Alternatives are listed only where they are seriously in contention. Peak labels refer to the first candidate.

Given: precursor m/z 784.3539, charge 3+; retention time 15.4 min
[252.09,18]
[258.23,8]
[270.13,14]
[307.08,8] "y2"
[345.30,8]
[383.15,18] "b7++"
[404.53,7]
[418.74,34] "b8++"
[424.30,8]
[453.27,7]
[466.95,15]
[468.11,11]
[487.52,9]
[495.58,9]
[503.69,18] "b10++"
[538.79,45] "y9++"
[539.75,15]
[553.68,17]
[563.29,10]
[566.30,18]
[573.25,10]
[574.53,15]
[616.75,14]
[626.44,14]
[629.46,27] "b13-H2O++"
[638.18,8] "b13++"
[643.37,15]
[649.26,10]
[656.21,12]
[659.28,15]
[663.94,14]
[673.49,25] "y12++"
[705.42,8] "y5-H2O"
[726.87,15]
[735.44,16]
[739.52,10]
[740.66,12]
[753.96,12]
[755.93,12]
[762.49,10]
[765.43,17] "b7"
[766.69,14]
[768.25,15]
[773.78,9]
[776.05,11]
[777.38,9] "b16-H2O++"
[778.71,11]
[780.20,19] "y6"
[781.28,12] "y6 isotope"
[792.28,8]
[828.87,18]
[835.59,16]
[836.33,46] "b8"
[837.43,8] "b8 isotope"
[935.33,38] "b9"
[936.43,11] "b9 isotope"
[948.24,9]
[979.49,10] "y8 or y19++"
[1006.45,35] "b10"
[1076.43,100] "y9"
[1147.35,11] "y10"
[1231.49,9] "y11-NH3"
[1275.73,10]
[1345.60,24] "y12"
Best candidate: HQQC[Carbamidomethyl]GPGAVAPTAPAQGQC[Carbamidomethyl]QC[Carbamidomethyl]K
Conf.: highly likely
Modified residues: carbamidomethylation on C4, carbamidomethylation on C19 and carbamidomethylation on C21
Theoretical neutral mass: 2350.0365 Da
Mass error: +1.4 ppm
Cleavages seen: 8 of 21
Protein: Basement membrane proteoglycan (unc-52, Q06561)
Residues: 671-692
Species: Caenorhabditis elegans
Neutral mass: 2350.040 Da

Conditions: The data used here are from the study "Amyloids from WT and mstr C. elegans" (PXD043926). Source species: Caenorhabditis elegans. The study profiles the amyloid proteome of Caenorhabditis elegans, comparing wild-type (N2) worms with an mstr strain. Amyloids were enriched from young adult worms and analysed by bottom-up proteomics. Young adult worms homogenized in NP-40 lysis buffer, Benzonase-treated; insoluble pellet washed, amyloids recovered in water washes and salted out with 200 mM NaCl; trypsin and chymotrypsin digestion; Orbitrap Fusion Lumos LC-MS/MS. Sample conditions: strain: N2; genotype: wild type; material: whole worms; time: young adult; extract: amyloid enrichment (water-recovered, NaCl-precipitated insoluble fraction). The digest was prepared with trypsin. Recorded with HCD fragmentation (instrument: Orbitrap Fusion Lumos). Expect fragment mass errors of up to 0.5 m/z.